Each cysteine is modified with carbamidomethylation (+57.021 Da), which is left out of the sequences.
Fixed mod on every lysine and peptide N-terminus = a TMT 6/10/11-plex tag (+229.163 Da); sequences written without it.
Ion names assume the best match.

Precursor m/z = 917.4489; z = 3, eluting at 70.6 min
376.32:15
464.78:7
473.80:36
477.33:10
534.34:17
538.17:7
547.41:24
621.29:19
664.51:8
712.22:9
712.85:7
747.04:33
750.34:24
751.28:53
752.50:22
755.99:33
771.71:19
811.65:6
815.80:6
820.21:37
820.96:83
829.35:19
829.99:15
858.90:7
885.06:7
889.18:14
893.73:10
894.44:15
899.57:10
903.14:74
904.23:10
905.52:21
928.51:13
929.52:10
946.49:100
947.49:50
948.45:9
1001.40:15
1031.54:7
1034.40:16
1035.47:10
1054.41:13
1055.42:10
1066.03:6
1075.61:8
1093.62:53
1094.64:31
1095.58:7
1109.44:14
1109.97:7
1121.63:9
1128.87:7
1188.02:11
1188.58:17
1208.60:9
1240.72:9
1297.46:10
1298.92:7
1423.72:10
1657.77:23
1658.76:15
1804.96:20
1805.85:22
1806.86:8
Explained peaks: 376.32 [y1], 477.33 [y2], 534.34 [y3], 621.29 [y4], 750.34 [y5], 946.49 [y7], 473.80 [y7²⁺], 1093.62 [y8], 547.41 [y8²⁺], 1240.72 [y9], 664.51 [y10²⁺], 771.71 [y12²⁺], 815.80 [y13²⁺], 858.90 [y14²⁺], 751.28 [b4], 905.52 [b6], 1034.40 [b7], 1121.63 [b8], 1208.60 [b9], 1423.72 [b11], 712.22 [b11²⁺], 755.99 [b12²⁺], 1657.77 [b13], 829.35 [b13²⁺], 1804.96 [b14], 903.14 [b14²⁺], 1001.40 [b16²⁺], 1109.44 [b18²⁺], 928.51 [y7-H2O], 1075.61 [y8-H2O], 747.04 [b12-H2O²⁺], 1188.02 [b20²⁺ or y20-H2O²⁺], 947.49 [y7+i], 1035.47 [b7+i], 1094.64 [y8+i], 1658.76 [b13+i], 1805.85 [b14+i]
Interpretation: QMDFPGESSSQSFFPVESGTK
Confidence: 99%
Close rivals: -
Mods: only the fixed ones
Formula: C116[13C]8H186N26[15N]2O40S
Calculated monoisotopic mass: 2749.3311 Da
Precursor mass error: -2.3 ppm
Order taken from the database: Q1-F4, P5-G6, S10-Q11, P15-V16

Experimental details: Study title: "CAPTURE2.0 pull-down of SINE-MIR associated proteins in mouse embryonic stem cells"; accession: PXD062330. The sample under study is from Mus musculus. Experimental condition: strain: embryonic stem cells; material: cells; extract: CAPTURE2.0 biotin pull-down (biotinylated dCas9 with MIR-targeting sgRNAs). Enzyme used for proteolysis: trypsin. Acquisition: CID on Orbitrap Eclipse. Low-resolution MS/MS; allow 0.5 m/z on fragment masses.